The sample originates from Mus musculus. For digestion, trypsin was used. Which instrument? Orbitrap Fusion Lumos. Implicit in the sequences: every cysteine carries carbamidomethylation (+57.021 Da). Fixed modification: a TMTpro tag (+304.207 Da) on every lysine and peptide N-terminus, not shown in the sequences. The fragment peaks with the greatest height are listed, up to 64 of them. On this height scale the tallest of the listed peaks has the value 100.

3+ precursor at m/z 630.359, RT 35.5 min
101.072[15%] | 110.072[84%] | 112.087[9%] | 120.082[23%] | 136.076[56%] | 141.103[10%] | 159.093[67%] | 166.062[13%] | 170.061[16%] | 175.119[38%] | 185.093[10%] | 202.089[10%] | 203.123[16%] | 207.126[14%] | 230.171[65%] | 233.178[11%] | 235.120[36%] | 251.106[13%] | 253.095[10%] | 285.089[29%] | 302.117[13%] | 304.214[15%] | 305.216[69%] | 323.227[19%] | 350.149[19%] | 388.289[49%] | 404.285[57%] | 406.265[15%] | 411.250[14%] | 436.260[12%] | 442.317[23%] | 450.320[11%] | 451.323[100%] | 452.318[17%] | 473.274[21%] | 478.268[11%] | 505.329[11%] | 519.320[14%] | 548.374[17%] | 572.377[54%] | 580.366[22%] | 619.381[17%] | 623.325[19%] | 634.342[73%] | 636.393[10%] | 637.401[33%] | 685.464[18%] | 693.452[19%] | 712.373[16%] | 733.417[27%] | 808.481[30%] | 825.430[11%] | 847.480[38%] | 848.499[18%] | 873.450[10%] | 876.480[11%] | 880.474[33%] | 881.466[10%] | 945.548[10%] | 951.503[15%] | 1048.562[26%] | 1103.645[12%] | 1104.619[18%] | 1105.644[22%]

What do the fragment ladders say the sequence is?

Neutral mass 1888.055 Da (precursor m/z 630.359, 3+).

Start at 19.018 (water plus a proton) and follow the y series from the C-terminus:
y1 451.323: +432.305 = K(+304.21)
y2 580.366: +129.043 = E
y3 693.452: +113.086 = L/I
y4 808.481: +115.029 = D
y5 945.548: +137.067 = H
Remainder from the last y ion to MH+: 943.51 = an unresolved gap

The b ladder begins at 1.007 (a proton) and is read from the N-terminus:
b1 406.265: +405.258 = T with the terminal +304.21
b2 505.329: +99.064 = V
b3 619.381: +114.052 = N

Joining the ladders at b 619.381 and y 945.548: 325.14 = an unresolved gap

Putting the steps together: TVN<gap 325.14>HDLEK. This is not a full sequence. Mass does not tell L from I, so L stands for either.

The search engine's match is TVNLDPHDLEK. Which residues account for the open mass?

LDP weighs 325.164, for the gap of 325.14.
Calculated mass 1888.055 Da; observed 1888.055 Da.

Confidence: confident
Identified fragments:
y1 451.323
y2 580.366
y3 693.452
y4 808.481
y5 945.548
y5++ 473.274
b1 406.265
b2 505.329
b3 619.381
int(DPH) 350.149
imm(H) 110.072
cleaved tag 305.216